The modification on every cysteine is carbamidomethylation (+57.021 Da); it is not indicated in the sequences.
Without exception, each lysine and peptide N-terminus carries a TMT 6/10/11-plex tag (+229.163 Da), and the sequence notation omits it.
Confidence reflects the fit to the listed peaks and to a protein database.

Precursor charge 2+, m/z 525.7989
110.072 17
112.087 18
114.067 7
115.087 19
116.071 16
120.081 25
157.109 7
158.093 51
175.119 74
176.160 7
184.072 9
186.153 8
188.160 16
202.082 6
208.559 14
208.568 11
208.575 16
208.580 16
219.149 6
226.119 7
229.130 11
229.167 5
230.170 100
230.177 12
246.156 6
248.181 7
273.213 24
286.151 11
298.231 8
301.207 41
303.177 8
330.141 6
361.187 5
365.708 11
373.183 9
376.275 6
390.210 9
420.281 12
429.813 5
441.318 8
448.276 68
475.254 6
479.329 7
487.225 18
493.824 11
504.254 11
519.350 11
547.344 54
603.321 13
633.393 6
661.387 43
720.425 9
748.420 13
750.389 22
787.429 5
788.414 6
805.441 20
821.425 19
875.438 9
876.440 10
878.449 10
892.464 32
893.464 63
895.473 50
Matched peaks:
- 175.119: y1
- 246.156: y2
- 303.177: y3
- 390.210: y4
- 504.254: y5
- 603.321: y6
- 750.389: y7
- 301.207: b1
- 448.276: b2
- 547.344: b3
- 661.387: b4
- 748.420: b5
- 805.441: b6
- 157.109: y1-H2O
- 158.093: y1-NH3
- 229.130: y2-NH3
- 286.151: y3-NH3
- 373.183: y4-NH3
- 487.225: y5-NH3
- 787.429: b6-H2O
- 788.414: b6-NH3
- 273.213: a1
- 420.281: a2
- 519.350: a3
- 633.393: a4
- 720.425: a5
- 184.072: internal-NS-H2O
- 202.082: internal-NS
- 330.141: internal-NSGA
- 361.187: internal-FVN
- 112.087: R-NH3 immonium
- 120.081: F immonium
- 230.170: intact tag
Match: AFVNSGAR, 99%
Modifications: only the fixed ones
Molecular formula: C43[13C]4H76N13[15N]O13
Calculated monoisotopic mass: 1049.5821 Da
Mass error: +1.1 ppm
Intensity explained: 63%
Cleavages seen: 7 of 7
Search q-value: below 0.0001
Organism: Homo sapiens
Neutral mass: 1049.583 Da
Stretches of unproven order: none

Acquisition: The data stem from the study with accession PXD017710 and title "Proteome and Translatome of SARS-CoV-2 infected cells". The sample under study is from Homo sapiens. Experimental condition: run type: fraction series; material: cells; fraction: 6. Cleaved with trypsin. Data were collected with HCD fragmentation on Q Exactive HF.